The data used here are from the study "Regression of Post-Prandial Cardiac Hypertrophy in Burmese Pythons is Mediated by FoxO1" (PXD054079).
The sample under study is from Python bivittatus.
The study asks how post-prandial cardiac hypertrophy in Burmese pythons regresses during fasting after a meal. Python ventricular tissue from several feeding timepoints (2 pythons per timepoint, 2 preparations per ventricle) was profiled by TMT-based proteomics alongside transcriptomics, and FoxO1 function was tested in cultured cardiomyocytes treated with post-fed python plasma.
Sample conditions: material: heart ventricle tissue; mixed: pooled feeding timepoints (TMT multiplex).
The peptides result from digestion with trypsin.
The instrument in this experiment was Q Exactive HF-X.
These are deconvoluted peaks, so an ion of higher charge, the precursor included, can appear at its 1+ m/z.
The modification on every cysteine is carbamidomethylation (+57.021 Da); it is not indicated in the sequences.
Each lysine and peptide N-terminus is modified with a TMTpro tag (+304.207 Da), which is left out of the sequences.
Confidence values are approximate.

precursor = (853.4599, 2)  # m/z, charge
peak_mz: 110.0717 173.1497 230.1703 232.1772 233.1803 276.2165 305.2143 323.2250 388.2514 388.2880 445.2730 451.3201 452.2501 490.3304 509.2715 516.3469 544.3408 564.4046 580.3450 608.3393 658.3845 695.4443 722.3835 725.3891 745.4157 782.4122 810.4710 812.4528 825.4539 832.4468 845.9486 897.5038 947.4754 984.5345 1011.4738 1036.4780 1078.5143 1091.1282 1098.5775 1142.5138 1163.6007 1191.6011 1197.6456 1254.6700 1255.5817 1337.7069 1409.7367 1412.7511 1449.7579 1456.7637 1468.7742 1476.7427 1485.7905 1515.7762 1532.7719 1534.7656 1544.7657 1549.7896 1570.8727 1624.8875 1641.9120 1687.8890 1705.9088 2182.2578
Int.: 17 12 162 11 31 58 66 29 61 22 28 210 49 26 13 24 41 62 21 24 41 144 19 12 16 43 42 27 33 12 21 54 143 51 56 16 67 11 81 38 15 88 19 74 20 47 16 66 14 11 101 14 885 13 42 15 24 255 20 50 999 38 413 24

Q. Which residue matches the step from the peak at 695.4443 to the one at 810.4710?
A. A difference of 115.0267 is observed; it matches aspartate (D), residue mass 115.0269.

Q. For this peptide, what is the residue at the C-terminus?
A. Lysine (K).

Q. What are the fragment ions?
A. whole tag (305.2143) | b2-64 (445.2730) | y1 (451.3201) | b1 (452.2501) | b2 (509.2715) | b3-64 (544.3408) | y2 (564.4046) | a3 (580.3450) | b3 (608.3393) | b4-64 (658.3845) | y3 (695.4443) | b4 (722.3835) | b5-64 (745.4157) | y4 (810.4710) | b6-64 (832.4468) | y5 (897.5038) | b7-64 (947.4754) | y6 (984.5345) | b7 (1011.4738) | b8-64 (1078.5143) | y7 (1098.5775) | b8 (1142.5138) | b9-64 (1191.6011) | y8 (1197.6456) | y9 (1254.6700) | precursor (1705.9088)

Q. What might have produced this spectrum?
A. M[Oxidation]GVNSSDMLK - almost certain

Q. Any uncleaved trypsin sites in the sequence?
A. It has none.

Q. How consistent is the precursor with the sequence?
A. From the calculated m/z, 853.4591, an error of +1.0 ppm follows.

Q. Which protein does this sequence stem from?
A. Myosin heavy chain, cardiac muscle isoform isoform X3 (LOC103050634, A0A9F2QWV4), residues 477 to 486.